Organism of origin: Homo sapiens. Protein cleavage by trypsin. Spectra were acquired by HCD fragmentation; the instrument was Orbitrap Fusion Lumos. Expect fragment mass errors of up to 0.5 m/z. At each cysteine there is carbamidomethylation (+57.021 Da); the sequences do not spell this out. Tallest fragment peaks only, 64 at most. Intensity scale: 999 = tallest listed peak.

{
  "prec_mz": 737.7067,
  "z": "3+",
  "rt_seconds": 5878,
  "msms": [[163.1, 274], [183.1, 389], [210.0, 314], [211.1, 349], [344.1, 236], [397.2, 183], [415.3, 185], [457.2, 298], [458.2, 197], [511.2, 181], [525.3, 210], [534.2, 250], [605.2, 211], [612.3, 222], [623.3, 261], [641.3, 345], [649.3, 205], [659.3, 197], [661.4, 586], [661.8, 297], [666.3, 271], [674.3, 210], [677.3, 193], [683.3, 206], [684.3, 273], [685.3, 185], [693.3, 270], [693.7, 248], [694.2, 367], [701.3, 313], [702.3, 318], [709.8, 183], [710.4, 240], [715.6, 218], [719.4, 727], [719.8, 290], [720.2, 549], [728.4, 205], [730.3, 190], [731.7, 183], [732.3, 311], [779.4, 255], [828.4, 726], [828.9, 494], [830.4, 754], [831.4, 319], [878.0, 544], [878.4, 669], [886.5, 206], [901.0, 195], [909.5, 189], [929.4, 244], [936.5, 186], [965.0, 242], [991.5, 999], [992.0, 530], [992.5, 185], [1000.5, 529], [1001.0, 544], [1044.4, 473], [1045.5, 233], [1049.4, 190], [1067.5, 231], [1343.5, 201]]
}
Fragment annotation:
mz,ion
1067.5,y8
534.2,y8^2
677.3,y11^2
878.0,y15^2
623.3,y16^3
991.5,y17^2
661.4,y17^3
1049.4,y18^2
929.4,b10
936.5,y7-18
731.7,precursor-18^3
Candidate: GGDDLGTEIANTLYRIFNNK (0.90)
Theoretical neutral mass: 2210.0968 Da
Error: +0.7 ppm
Protein: Exosome complex component RRP42 (EXOSC7, Q15024)
Residues: 97-116
Taxon: Homo sapiens
Residues whose order the peaks leave open: G6-I9, N11-T12, L13-K20